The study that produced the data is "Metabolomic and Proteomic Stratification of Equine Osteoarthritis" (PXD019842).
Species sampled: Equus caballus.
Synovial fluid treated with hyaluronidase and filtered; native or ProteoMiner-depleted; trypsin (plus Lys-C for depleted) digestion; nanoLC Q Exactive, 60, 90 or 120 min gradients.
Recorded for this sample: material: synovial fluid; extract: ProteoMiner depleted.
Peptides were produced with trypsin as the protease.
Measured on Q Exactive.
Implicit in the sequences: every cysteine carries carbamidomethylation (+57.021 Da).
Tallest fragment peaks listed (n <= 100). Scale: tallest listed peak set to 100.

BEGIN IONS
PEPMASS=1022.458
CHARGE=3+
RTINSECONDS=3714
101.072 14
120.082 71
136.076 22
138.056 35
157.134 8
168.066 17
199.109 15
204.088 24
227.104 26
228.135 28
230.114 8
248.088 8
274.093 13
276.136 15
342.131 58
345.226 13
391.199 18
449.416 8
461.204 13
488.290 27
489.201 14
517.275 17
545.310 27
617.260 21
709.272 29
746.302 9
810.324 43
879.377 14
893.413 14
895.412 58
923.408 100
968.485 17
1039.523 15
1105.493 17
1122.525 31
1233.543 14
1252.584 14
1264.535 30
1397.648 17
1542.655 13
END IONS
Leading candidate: YRCNDTIPEDFQEFQTQNFDRLDN
Reliability: 0.90
Runners-up: none close
Molecular formula: C131H189N37O47S; Explained intensity: 68%; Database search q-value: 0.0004; Protein match: Thrombospondin-4 (THBS4, F7E0P3); Protein's organism: Equus caballus; Observed mass: 3064.352 Da
Fragment annotation: immonium Q 101.072, immonium F 120.082, immonium Y 136.076, PE-CO internal 199.109, PE internal 227.104, QT internal 230.114, y2+ 248.088, FQ internal 276.136, PED internal 342.131, PEDF internal 489.201, y4+ 517.275, PEDFQ internal 617.260, b5+ 709.272, PEDFQE internal 746.302, b6+ 810.324, y7+ 893.413, a7+ 895.412, b7+ 923.408, y9-NH3+ 1105.493, y9+ 1122.525, y10-NH3+ 1233.543, b10+ 1264.535, y11+ 1397.648